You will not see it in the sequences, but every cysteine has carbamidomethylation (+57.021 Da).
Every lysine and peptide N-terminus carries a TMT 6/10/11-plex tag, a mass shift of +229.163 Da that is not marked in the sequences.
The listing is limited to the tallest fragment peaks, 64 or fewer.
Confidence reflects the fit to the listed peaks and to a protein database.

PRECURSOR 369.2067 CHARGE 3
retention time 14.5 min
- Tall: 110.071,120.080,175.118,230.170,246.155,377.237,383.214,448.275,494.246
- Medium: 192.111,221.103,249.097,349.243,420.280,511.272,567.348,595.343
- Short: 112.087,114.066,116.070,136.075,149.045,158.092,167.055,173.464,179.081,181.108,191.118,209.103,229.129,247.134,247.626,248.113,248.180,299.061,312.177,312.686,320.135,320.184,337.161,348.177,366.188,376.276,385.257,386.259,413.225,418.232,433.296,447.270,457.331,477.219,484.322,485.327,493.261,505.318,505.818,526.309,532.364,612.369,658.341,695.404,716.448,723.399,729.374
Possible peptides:
1) FAFQHAR (99%)
Bonds covered: 6 of 6
Species: Chaetomium thermophilum
Order taken from the database: none
Ion assignments:
110.07	imm(H)
112.09	imm(R-NH3)
120.08	imm(F)
158.09	y1-NH3+
175.12	y1+
181.11	internal HA-CO
192.11	y3++
209.10	internal HA
229.13	y2-NH3+
230.17	cleaved tag
246.16	y2+
247.63	y4-NH3++
337.16	internal QHA
349.24	a1+
366.19	y3-NH3+
377.24	b1+
383.21	y3+
420.28	a2+
448.28	b2+
493.26	y4-H2O+
494.25	y4-NH3+
511.27	y4+
567.35	a3+
595.34	b3+
658.34	y5+
695.40	a4+
723.40	b4+
729.37	y6+

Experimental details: The sample was sourced from Thermochaetoides thermophila. Digestion: trypsin. Acquisition details: instrument Q Exactive Plus, fragmentation HCD.